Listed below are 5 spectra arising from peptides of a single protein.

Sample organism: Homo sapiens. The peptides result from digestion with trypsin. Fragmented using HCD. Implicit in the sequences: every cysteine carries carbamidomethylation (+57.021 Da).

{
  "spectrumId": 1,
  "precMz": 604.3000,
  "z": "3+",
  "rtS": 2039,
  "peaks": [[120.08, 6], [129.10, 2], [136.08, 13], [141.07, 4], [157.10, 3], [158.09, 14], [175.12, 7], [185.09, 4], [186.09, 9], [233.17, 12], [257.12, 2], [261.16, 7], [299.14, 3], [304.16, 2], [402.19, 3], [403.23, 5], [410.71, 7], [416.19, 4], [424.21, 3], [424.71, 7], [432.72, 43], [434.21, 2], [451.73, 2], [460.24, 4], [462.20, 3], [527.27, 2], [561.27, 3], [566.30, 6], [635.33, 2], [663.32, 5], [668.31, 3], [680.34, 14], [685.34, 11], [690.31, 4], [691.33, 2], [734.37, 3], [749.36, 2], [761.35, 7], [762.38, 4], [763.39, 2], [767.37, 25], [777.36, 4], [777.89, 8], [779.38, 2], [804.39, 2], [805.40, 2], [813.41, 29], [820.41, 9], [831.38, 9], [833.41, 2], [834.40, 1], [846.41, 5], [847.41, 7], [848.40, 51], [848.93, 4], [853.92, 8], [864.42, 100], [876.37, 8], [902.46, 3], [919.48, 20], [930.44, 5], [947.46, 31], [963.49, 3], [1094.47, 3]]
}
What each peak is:
- y1, 175.12
- y2, 304.16
- y3, 403.23
- y4, 566.30
- y5, 680.34
- y6, 767.37
- y7, 864.42
- y7²⁺, 432.72
- y8, 963.49
- y13²⁺, 777.89
- y14²⁺, 813.41
- y15²⁺, 848.93
- b2, 186.09
- b3, 257.12
- b5, 527.27
- b7, 685.34
- b8, 848.40
- b8²⁺, 424.71
- y5-NH3, 663.32
- y6-H2O, 749.36
- y7-H2O, 846.41
- y7-NH3, 847.41
- y7-NH3²⁺, 424.21
- b7-NH3, 668.31
- b8-NH3, 831.38
- b8-NH3²⁺, 416.19
- b9-NH3, 930.44
- a2, 158.09
- a8, 820.41
- int(PS-CO), 157.10
- int(PS), 185.09
- int(PSN), 299.14
- int(PSNY), 462.20
- int(PSNYV), 561.27
- immonium Y, 136.08
Candidate peptides:
1. NAANRTGYVPSNYVER (99%)

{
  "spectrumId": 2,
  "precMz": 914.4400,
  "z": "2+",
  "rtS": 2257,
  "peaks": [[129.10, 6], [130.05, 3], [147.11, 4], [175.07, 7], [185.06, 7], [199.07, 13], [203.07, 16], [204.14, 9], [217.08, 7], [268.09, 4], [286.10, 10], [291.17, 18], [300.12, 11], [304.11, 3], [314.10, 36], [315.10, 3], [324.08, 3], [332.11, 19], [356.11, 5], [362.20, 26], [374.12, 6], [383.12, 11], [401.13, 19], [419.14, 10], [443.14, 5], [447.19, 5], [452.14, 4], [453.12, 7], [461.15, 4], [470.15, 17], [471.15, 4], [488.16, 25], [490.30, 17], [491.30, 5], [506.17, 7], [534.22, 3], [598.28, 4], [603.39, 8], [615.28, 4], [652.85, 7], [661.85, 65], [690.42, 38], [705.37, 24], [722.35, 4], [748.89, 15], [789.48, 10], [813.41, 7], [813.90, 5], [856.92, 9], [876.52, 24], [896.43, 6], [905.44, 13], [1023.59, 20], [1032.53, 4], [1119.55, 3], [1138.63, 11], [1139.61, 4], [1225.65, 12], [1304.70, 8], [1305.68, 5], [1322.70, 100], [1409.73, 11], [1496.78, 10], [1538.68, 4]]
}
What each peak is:
- y1, 147.11
- y2, 204.14
- y3, 291.17
- y4, 362.20
- y5, 490.30
- y6, 603.39
- y7, 690.42
- y8, 789.48
- y9, 876.52
- y10, 1023.59
- y12, 1225.65
- y13, 1322.70
- y13²⁺, 661.85
- y14, 1409.73
- y14²⁺, 705.37
- y15, 1496.78
- y15²⁺, 748.89
- y16²⁺, 813.41
- y17²⁺, 856.92
- b2, 203.07
- b3, 332.11
- b4, 419.14
- b5, 506.17
- y1-H2O, 129.10
- y13-H2O, 1304.70
- y13-NH3, 1305.68
- y13-H2O²⁺, 652.85
- b2-H2O, 185.06
- b3-H2O, 314.10
- b4-H2O, 401.13
- b5-H2O, 488.16
- a2, 175.07
- a3, 304.11
- precursor-H2O²⁺, 905.44
- int(SE-H2O), 199.07
- int(SE), 217.08
- int(PSD), 300.12
- int(PSDF), 447.19
- int(PSDFS), 534.22
Candidate peptides:
1. DSESSPSDFSVSLKASGK (99%)

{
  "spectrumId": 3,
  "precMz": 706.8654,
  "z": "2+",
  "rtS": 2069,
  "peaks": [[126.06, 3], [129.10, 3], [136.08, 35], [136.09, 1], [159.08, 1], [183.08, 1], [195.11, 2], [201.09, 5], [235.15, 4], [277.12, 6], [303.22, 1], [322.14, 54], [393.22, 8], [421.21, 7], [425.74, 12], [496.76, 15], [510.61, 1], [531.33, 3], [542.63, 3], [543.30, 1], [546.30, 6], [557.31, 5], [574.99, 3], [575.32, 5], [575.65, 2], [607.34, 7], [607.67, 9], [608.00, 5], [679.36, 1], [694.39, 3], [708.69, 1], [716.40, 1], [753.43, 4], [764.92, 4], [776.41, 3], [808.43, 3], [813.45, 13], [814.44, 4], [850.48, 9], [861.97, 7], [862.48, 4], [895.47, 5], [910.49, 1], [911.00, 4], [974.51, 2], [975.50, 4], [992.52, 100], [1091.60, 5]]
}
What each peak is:
- y2, 303.22
- y4, 531.33
- y5, 694.39
- y6, 808.43
- y7, 895.47
- y8, 992.52
- y8²⁺, 496.76
- y9, 1091.60
- y9²⁺, 546.30
- b2, 159.08
- b3, 322.14
- b4, 421.21
- y1-H2O, 129.10
- y8-H2O, 974.51
- y8-NH3, 975.50
- a4, 393.22
- immonium Y, 136.08
Candidate peptides:
1. TGYVPSNYVERK (99%)

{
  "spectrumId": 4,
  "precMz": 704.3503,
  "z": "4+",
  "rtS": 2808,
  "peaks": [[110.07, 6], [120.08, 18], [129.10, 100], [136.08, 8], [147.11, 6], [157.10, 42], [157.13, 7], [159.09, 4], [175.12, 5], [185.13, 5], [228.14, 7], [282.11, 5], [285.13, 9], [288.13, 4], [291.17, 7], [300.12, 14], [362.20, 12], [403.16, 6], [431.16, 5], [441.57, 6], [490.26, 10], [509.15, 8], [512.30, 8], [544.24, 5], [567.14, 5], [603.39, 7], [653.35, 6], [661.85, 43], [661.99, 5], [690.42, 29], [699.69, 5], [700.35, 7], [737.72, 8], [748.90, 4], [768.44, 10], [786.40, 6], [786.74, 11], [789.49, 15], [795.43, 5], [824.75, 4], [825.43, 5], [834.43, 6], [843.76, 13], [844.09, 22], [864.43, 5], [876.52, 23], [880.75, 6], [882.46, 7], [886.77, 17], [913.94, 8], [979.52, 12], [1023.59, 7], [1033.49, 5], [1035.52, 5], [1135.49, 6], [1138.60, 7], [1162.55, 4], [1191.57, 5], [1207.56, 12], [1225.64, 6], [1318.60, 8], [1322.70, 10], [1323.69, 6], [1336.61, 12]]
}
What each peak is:
- y1, 147.11
- y3, 291.17
- y4, 362.20
- y6, 603.39
- y7, 690.42
- y8, 789.49
- y9, 876.52
- y10, 1023.59
- y10²⁺, 512.30
- y11, 1138.60
- y12, 1225.64
- y13, 1322.70
- y13²⁺, 661.85
- y13³⁺, 441.57
- y15²⁺, 748.90
- y19³⁺, 661.99
- y20³⁺, 699.69
- y22³⁺, 786.40
- y23³⁺, 824.75
- y24³⁺, 843.76
- y25³⁺, 886.77
- b2, 157.10
- y13-NH3²⁺, 653.35
- a2, 129.10
- int(PSD-H2O), 282.11
- int(PSD), 300.12
- immonium F, 120.08
- y22³⁺ M+1, 786.74
- y24³⁺ M+1, 844.09
Candidate peptides:
1. GVEGDFLIRDSESSPSDFSVSLKASGK (99%)

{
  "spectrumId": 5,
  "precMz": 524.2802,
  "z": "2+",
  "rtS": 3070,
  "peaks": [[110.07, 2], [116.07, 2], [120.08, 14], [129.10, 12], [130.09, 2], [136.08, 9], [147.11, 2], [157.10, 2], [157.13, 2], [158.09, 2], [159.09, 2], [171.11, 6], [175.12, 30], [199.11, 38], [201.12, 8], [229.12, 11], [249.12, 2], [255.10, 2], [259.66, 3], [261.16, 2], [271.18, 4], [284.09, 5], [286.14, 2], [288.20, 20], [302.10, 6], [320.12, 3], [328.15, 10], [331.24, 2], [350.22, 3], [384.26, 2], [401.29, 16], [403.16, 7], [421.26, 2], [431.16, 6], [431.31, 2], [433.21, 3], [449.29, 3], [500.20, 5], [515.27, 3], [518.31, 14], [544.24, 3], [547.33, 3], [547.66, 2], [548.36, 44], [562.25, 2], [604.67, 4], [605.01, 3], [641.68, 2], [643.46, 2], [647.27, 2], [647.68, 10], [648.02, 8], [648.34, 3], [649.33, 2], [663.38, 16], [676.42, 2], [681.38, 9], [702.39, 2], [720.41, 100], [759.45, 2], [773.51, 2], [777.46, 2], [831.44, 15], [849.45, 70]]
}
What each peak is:
- y1, 175.12
- y2, 288.20
- y3, 401.29
- y4, 548.36
- y5, 663.38
- y6, 720.41
- y7, 849.45
- b2, 199.11
- b3, 328.15
- b5, 500.20
- b6, 647.27
- y1-NH3, 158.09
- y2-NH3, 271.18
- y3-NH3, 384.26
- y6-H2O, 702.39
- y7-H2O, 831.44
- a2, 171.11
- precursor-H2O²⁺, 515.27
- int(VE-CO), 201.12
- int(VE), 229.12
- int(FL), 261.16
- int(EGD-H2O), 284.09
- int(VEG), 286.14
- int(EGD), 302.10
- int(GDF), 320.12
- int(GDFL), 433.21
- immonium F, 120.08
Candidate peptides:
1. [Acetyl]-GVEGDFLIR (99%)

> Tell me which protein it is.
Cytoplasmic protein NCK2 (NCK2, O43639).

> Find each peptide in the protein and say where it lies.
NAANRTGYVPSNYVER (43-58), TGYVPSNYVERK (48-59), GVEGDFLIR (303-311), GVEGDFLIRDSESSPSDFSVSLKASGK (303-329), DSESSPSDFSVSLKASGK (312-329).

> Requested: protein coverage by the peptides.
Out of 380 residues, 44; that is 12%.